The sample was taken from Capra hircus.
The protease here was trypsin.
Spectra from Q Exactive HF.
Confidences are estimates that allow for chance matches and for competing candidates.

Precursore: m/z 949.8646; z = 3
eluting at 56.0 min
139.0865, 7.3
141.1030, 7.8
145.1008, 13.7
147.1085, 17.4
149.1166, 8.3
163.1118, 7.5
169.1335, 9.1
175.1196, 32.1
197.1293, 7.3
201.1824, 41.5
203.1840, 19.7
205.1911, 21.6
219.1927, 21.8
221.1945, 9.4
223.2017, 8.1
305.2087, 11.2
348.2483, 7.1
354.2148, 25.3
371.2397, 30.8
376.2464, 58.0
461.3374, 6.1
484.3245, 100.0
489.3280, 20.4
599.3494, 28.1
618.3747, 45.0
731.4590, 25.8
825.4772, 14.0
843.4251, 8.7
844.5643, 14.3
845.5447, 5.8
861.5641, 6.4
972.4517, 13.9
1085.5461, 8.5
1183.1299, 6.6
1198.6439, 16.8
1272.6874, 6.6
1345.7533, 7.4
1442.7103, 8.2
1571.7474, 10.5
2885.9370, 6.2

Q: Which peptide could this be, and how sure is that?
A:
#1 (itraq8)-ALELLK(itraq8)EEDLIEEDDIPVR [very strong]

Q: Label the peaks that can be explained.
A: y1 (175.1196); y3 (371.2397); y4 (484.3245); y5 (599.3494); y7 (843.4251); y8 (972.4517); y9 (1085.5461); y10 (1198.6439); y12 (1442.7103); y13 (1571.7474); b1 (376.2464); b2 (489.3280); b3 (618.3747); b4 (731.4590); b9^2+ (825.4772); y3-17 (354.2148); a1 (348.2483); a2 (461.3374); PV-28 internal (169.1335); PV internal (197.1293)